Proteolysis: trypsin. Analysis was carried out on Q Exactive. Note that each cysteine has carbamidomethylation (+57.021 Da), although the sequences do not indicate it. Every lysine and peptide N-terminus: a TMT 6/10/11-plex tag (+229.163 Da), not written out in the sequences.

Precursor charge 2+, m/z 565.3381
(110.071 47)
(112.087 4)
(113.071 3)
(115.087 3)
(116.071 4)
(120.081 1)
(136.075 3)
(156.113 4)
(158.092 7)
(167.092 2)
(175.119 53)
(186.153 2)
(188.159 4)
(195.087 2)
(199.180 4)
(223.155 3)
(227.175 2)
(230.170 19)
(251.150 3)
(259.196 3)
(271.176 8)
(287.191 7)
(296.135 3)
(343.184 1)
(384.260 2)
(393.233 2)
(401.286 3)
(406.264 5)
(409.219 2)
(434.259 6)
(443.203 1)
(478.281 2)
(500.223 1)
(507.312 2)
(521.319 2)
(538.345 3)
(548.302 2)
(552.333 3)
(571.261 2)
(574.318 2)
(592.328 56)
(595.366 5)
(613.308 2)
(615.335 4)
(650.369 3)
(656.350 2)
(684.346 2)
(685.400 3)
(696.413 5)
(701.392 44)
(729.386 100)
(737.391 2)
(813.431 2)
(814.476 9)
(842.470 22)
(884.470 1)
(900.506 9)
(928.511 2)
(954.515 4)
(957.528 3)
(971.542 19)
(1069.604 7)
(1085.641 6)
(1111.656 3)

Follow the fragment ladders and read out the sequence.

The precursor ion (m/z 565.3381, charge 2+) has a neutral mass of 1128.662 Da.

The y-ion series, read from the C-terminus, with a start of 19.018 (water plus a proton):
y1 175.119: +156.101 = R
y3 401.286: +226.167 = perhaps L/I + L/I
y4 538.345: +137.059 = H
y5 595.366: +57.021 = G
y6 696.413: +101.047 = T
The last y ion falls 433.26 short of MH+, which corresponds to a gap that may be F + G, after taking off the terminal +229.16 (this step gives no order)

b series | from N-terminus | start H+ (1.007):
b1 287.191: +286.184 = G with the terminal +229.16
b2 434.259: +147.068 = F
b4 592.328: +158.069 = a gap that may be A + S, or G + T (this step gives no order)
b5 729.386: +137.058 = H
b6 842.470: +113.084 = L/I
Step from the final b ion to the whole peptide (MH+ - H2O): 269.19 = a gap that may be L/I + R (this step gives no order)

From b 842.470, y 175.119 and the neutral mass: 113.09 = L/I

Matched to GFTGHIIR, 1128.661 Da calc. The mass differences alone cannot distinguish L from I.

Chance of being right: 99%
Peaks accounted for: {"110.071": "imm H", "112.087": "imm R-NH3", "120.081": "imm F", "158.092": "y1-NH3", "167.092": "int(GH-CO)", "175.119": "y1", "195.087": "int(GH)", "199.180": "int(II-CO)", "223.155": "int(HI-CO)", "227.175": "int(II)", "230.170": "cleaved tag", "251.150": "int(HI)", "259.196": "a1", "271.176": "y2-NH3", "287.191": "b1", "296.135": "int(TGH)", "384.260": "y3-NH3", "401.286": "y3", "406.264": "a2", "409.219": "int(TGHI)", "434.259": "b2", "443.203": "int(FTGH)", "478.281": "b7^2", "507.312": "a3", "521.319": "y4-NH3", "538.345": "y4", "574.318": "b4-H2O", "592.328": "b4", "595.366": "y5", "696.413": "y6", "701.392": "a5", "729.386": "b5", "814.476": "a6", "842.470": "b6"}